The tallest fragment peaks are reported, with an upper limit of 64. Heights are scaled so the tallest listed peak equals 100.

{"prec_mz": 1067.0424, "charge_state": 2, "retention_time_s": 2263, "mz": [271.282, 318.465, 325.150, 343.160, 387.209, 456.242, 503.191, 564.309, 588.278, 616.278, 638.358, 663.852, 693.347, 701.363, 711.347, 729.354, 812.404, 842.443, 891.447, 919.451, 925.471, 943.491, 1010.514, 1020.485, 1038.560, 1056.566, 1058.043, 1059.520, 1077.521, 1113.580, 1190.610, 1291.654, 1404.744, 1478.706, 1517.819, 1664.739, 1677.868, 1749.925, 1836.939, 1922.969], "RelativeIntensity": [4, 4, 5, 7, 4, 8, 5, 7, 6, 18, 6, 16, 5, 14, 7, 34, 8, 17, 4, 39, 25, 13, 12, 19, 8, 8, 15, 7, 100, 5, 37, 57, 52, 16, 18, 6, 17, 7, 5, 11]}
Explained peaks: 343.160 [int PSSA] | 387.209 [int C(cam)IL] | 456.242 [b(5)] | 503.191 [int PSSAC(cam)] | 564.309 [y(4)] | 588.278 [a(6)] | 616.278 [b(6)] | 693.347 [y(5)] | 701.363 [a(7)] | 711.347 [b(7)-H2O] | 729.354 [b(7)] | 842.443 [b(8)] | 919.451 [y(7)] | 925.471 [b(9)-H2O] | 943.491 [b(9)] | 1010.514 [y(18) 2+] | 1020.485 [y(8)] | 1038.560 [b(10)-H2O] | 1056.566 [b(10)] | 1058.043 [prec-H2O 2+] | 1059.520 [y(9)-H2O] | 1077.521 [y(9)] | 1113.580 [b(11)] | 1190.610 [y(10)] | 1291.654 [y(11)] | 1404.744 [y(12)] | 1517.819 [y(13)] | 1677.868 [y(14)] | 1922.969 [y(17)]
Proposed peptide: LPSSAC(cam)ILTLGTPEEFLER
Conf.: probable, 90%
Runners-up: nothing close
Chemical formula: C94H153N23O31S; Calculated monoisotopic mass: 2132.0824 Da; Mass error: -5.7 ppm; Protein: L-seryl-tRNA(Sec) selenium transferase (selA, Q1D729); Residues the ladder does not order: S3-A5, P13-E14, F16-R19

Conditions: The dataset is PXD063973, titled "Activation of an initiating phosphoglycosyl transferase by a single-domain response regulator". In terms of species, the sample is from Myxococcus xanthus DK 1622. Sample conditions: strain: DK1622 background; material: cells. The sample was digested using trypsin. MS2 spectra: HCD, acquired on Orbitrap Exploris 480.